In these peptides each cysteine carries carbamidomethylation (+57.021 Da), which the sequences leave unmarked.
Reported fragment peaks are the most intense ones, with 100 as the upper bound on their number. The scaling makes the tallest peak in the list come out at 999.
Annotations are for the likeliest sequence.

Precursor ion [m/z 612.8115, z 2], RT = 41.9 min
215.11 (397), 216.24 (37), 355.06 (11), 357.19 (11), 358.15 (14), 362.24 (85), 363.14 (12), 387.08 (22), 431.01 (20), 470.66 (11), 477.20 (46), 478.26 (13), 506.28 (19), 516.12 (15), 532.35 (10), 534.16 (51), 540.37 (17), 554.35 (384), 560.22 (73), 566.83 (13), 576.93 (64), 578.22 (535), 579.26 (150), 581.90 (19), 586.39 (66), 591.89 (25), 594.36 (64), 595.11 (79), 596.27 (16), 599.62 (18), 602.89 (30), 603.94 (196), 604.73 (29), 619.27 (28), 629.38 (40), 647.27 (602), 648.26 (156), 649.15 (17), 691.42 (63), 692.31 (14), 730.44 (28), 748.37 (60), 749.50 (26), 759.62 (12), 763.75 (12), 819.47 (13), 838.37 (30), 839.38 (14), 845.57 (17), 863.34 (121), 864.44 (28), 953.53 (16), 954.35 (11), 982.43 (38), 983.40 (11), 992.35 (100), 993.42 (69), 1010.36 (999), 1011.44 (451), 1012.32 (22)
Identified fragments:
y_2 +PV	215.11
y_3 +F	362.24
y_4 +D	477.20
y_5 +T	578.22
y_6 +I	691.42
y_7 +F	838.37
b_4	387.08
b_5 +F	534.16
b_6 +I	647.27
b_7 +T	748.37
b_8 +D	863.34
b_9 +F	1010.36
y_5-H2O	560.22
b_6-H2O	629.38
b_7-H2O	730.44
b_9-H2O	992.35
a_6	619.27
a_9	982.43
precursor-H2O(2+)	603.94
y_3+i	363.14
y_4+i	478.26
y_5+i	579.26
b_6+i	648.26
y_6+i	692.31
b_7+i	749.50
y_7+i	839.38
b_8+i	864.44
b_9+i	1011.44
Match: TGIDFITDFPV (confidence 0.99)
Modified residues: none | Monoisotopic mass: 1223.6074 Da | Mass error: +0.9 ppm | Share of listed intensity explained: 79% | Bonds covered: 6 of 10 | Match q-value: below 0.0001 | Protein match: N-acetyl-gamma-glutamyl-phosphate reductase (argC, A0AAC9W4J3) | Observed mass: 1223.608 Da | Order taken from the database: T1-D4, P10-V11

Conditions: The biological source of the sample is Eubacterium limosum. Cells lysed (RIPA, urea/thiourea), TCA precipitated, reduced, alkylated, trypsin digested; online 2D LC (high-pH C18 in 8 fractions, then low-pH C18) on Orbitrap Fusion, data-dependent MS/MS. Recorded for this sample: strain: ATCC 8486; genome: CP019962.1; material: cells; treatment: gamma-butyrobetaine as growth substrate; dose: 50 mM; medium: defined anaerobic low salt medium. Digest: trypsin. MS/MS acquired on Orbitrap Fusion. The fragment scans are low resolution (about ±0.5 m/z).